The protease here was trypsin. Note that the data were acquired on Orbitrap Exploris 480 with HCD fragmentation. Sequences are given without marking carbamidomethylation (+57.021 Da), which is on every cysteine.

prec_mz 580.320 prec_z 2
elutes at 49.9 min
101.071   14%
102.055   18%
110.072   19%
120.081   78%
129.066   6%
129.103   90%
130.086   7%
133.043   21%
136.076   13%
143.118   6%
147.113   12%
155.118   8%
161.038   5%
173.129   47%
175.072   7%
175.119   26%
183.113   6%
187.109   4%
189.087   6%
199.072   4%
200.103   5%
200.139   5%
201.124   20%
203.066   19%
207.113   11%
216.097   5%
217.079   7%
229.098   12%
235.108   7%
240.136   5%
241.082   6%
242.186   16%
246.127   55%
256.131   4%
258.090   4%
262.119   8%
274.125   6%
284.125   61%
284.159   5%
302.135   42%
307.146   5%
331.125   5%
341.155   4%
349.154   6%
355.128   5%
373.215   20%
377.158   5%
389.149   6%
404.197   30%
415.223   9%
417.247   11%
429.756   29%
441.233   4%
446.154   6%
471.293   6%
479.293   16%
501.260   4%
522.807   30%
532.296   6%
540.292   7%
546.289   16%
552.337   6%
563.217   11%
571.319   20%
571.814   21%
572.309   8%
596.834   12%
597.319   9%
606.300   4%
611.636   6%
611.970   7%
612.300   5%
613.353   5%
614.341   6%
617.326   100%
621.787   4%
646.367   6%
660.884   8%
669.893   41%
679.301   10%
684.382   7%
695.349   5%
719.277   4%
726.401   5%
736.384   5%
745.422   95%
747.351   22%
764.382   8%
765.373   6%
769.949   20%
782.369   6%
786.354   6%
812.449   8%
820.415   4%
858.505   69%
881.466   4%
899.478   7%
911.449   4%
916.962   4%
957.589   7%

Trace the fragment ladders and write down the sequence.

The neutral mass of the precursor (m/z 580.320, 2+) is 1158.625 Da.

y ladder, starting at 19.018 for water plus a proton, read from the C-terminus:
y1 175.119: +156.101 = R
y3 417.247: +242.128 = a gap that may be E + L/I, or K + N (this step gives no order)
y4 546.289: +129.042 = E
y5 617.326: +71.037 = A
y6 745.422: +128.096 = K
y7 858.505: +113.083 = L/I
Final y -> MH+: 301.13 = an unassigned stretch

Start at 1.007 (a proton) and follow the b series from the N-terminus:
b2 203.066: +202.059 = a gap that may be A + M, or D + S (this step gives no order)
b3 302.135: +99.069 = V
b4 415.223: +113.088 = L/I

The steps fix (202.059 Da)VLKAE(242.128 Da)R, where a mass stands for residues that they leave open. Read L as L or I.

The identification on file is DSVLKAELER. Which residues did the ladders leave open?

202.059 = DS (calculated 202.059)
242.128 = LE (calculated 242.127)
Total: 1158.624 Da calculated, 1158.625 Da from the precursor.

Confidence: confident, 99%
Peak identities: immonium E 102.06, a2 175.07, y1 175.12, internal SV 187.11, internal KA 200.14, b2 203.07, internal LK 242.19, b3-H2O 284.13, b3 302.14, y6++ 373.22, b4 415.22, y3 417.25, y7++ 429.76, y8++ 479.29, y9++ 522.81, y4 546.29, p-H2O++ 571.32, b6-NH3 597.32, y5 617.33, y6 745.42, y7 858.51